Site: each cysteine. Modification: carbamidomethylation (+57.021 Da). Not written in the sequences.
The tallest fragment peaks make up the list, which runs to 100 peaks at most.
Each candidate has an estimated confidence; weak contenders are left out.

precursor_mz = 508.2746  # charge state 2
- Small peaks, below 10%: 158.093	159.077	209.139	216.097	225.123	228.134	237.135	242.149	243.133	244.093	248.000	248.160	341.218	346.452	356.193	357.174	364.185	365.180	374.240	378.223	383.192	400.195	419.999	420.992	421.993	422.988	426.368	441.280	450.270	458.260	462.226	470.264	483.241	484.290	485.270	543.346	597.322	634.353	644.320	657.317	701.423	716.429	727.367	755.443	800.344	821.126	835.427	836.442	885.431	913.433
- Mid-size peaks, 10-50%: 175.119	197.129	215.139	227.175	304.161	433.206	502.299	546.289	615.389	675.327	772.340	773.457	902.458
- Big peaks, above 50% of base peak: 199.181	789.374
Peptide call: ILNEIEER (very strong)
Mods: none; Formula: C43H74N12O16; Matched intensity: 65%; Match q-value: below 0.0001; Protein match: Uncharacterized protein (aq_1333, O67352); Residues: 236-243; Organism: Aquifex aeolicus; Observed mass: 1014.535 Da
Explained peaks:
158.093 y1-NH3
175.119 y1
199.181 a2
215.139 int. EI-CO
216.097 int. NE-CO
225.123 int. EI-H2O
227.175 b2
228.134 int. LN
243.133 int. EI
244.093 int. NE
304.161 y2
341.218 b3
357.174 int. LNE
433.206 y3
470.264 b4
546.289 y4
657.317 y5-H2O
675.327 y5
772.340 y6-NH3
789.374 y6
885.431 y7-NH3
902.458 y7

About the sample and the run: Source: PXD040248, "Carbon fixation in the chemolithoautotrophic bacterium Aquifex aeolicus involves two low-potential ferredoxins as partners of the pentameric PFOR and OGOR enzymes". organism=Aquifex aeolicus. Conditions of this sample: strain: VF5; material: cells; medium: SME mineral medium with H2/CO2 and thiosulfate; time: late exponential phase; extract: soluble fraction. Proteins were cut into peptides with trypsin. These are HCD spectra acquired on Q Exactive.